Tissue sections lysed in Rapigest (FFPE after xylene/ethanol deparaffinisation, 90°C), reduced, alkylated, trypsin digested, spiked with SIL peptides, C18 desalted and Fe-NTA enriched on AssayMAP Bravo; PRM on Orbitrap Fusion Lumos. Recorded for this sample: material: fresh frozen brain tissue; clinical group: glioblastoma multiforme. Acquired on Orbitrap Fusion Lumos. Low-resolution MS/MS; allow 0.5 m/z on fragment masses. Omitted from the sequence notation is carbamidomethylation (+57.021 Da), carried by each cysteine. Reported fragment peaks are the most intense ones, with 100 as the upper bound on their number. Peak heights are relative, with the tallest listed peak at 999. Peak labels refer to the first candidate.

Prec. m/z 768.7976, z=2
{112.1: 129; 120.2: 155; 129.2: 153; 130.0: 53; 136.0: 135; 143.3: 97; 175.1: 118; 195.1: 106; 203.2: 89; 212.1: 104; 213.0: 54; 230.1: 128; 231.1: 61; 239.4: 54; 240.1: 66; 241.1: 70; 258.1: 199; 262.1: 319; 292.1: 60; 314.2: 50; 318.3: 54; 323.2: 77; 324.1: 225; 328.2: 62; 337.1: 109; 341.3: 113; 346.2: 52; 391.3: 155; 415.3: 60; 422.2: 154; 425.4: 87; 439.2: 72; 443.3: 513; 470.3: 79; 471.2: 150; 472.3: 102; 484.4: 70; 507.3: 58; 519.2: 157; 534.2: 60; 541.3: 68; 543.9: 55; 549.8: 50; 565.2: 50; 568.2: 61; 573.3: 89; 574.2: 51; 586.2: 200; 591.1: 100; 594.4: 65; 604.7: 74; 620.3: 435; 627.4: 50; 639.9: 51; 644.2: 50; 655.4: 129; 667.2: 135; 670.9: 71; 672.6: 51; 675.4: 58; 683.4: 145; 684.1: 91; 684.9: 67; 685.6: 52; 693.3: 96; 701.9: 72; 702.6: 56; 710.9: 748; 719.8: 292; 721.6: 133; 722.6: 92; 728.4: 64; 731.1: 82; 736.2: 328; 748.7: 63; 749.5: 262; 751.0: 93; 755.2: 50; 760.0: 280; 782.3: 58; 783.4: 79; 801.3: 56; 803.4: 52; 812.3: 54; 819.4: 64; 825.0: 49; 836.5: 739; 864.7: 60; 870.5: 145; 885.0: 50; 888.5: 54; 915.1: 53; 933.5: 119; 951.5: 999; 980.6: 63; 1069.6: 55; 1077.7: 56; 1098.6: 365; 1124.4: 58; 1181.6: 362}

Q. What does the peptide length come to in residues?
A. 12 residues.

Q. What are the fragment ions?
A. 175.1 is y_1; 262.1 is y_2; 391.3 is y_3; 519.2 is y_4; 620.3 is y_5; 749.5 is y_6; 836.5 is y_7; 951.5 is y_8; 1098.6 is y_9; 549.8 is y_9++; 258.1 is b_2; 439.2 is b_3; 586.2 is b_4; 933.5 is y_8-H2O; 1181.6 is y_10-H3PO4; 240.1 is b_2-H2O; 241.1 is b_2-NH3; 341.3 is b_3-H3PO4; 422.2 is b_3-NH3; 568.2 is b_4-H2O; 683.4 is b_5-H2O; 230.1 is a_2; 719.8 is prec-H3PO4++; 760.0 is prec-H2O++; 120.2 is immonium F

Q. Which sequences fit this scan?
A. QET(+79.97)FDSETQESR (very strong)

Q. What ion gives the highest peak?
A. m/z 951.5 corresponds to y_8, i.e. the last 8 residues (DSETQESR), charge 1+.

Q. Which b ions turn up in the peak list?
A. b2, b3 and b4.